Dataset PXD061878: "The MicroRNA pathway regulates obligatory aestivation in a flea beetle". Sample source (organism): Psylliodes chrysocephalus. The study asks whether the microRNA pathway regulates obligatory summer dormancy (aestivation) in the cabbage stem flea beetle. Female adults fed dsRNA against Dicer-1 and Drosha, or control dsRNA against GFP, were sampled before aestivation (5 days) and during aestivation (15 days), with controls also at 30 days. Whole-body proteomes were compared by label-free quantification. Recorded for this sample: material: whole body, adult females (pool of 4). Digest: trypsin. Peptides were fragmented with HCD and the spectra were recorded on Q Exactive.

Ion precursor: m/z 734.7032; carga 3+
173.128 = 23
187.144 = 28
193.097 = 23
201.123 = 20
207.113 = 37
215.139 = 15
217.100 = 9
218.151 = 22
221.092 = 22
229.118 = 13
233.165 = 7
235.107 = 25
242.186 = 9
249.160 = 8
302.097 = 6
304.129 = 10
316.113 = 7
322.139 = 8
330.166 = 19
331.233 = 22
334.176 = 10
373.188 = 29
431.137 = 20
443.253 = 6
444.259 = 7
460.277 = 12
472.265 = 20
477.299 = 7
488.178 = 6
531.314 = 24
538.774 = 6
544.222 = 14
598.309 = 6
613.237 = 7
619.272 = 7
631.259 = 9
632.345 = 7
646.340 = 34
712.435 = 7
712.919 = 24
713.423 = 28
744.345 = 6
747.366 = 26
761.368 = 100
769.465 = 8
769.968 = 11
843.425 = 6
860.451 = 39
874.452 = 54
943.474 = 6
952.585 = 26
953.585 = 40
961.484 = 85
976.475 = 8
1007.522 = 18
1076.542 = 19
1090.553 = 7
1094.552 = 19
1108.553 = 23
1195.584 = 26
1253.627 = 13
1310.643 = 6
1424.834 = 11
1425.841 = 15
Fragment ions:
y2-NH3: 201.123
int. FS-CO: 207.113
y2: 218.151
int. DL: 229.118
int. FS: 235.107
b2: 242.186
int. DDA: 302.097
int. SFS-H2O: 304.129
int. DAE: 316.113
int. SFS: 322.139
y3: 331.233
y4-NH3: 443.253
y4: 460.277
y5: 531.314
b9-H2O++: 538.774
b5: 632.345
y6: 646.340
y7-NH3: 744.345
b6: 747.366
y7: 761.368
b7-NH3: 843.425
b7: 860.451
y8: 874.452
y9-H2O: 943.474
y9: 961.484
b8: 1007.522
b9-H2O: 1076.542
b9: 1094.552
y10: 1108.553
y11: 1195.584
b11-H2O: 1310.643
Call: LKENFDLFSFSLDDAEIAK - confident, 99%
Formula: C101H152N22O33; Monoisotopic mass: 2201.0892 Da; Error: -0.7 ppm; Bonds covered: 14 of 18; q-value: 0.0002; Source protein: NADP-dependent oxidoreductase domain-containing protein (PSYICH_LOCUS2771, A0A9P0CIH6); Residues: 174-192; Protein's organism: Psylliodes chrysocephalus; Stretches of unproven order: L1-K2, E3-F5, A18-K19